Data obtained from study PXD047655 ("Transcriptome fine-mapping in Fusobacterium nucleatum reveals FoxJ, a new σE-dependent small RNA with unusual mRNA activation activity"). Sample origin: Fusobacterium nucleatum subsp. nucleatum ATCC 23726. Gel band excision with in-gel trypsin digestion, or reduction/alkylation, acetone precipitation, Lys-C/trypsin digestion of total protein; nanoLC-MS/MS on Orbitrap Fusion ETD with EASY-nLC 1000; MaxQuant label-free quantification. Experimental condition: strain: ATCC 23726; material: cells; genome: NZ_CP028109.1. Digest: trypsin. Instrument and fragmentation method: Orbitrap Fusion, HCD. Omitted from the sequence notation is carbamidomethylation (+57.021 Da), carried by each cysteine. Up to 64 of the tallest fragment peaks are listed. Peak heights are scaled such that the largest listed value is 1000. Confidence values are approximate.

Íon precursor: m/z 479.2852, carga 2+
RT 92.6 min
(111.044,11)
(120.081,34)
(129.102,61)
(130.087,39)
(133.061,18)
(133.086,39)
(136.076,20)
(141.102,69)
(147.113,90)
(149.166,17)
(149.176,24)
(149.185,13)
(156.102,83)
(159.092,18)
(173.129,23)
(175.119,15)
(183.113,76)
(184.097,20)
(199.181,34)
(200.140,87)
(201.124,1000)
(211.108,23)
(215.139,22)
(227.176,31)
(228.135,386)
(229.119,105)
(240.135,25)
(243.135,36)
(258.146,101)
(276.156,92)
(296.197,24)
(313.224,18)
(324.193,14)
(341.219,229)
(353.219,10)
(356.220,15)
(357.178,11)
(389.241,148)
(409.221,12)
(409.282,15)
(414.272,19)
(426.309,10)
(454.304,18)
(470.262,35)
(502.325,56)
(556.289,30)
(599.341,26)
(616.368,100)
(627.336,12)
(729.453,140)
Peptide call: DIINILEK
Reliability: 0.99
Competing matches: n/a
Monoisotopic mass: 956.5542 Da; Precursor mass error: +1.7 ppm; Backbone bonds with an ion: 6 of 7; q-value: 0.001; Protein's organism: Fusobacterium nucleatum
Annotated peaks:
  147.11 y1
  276.16 y2
  389.24 y3
  502.33 y4
  616.37 y5
  729.45 y6
  229.12 b2
  129.10 y1-H2O
  130.09 y1-NH3
  258.15 y2-H2O
  599.34 y5-NH3
  211.11 b2-H2O
  324.19 b3-H2O
  201.12 a2
  199.18 int(II-CO)
  200.14 int(IN-CO)
  215.14 int(LE-CO)
  227.18 int(II)
  228.14 int(IN)
  243.14 int(LE)
  341.22 int(IIN)
  356.22 int(ILE)
  454.30 int(IINI)
  470.26 int(NILE)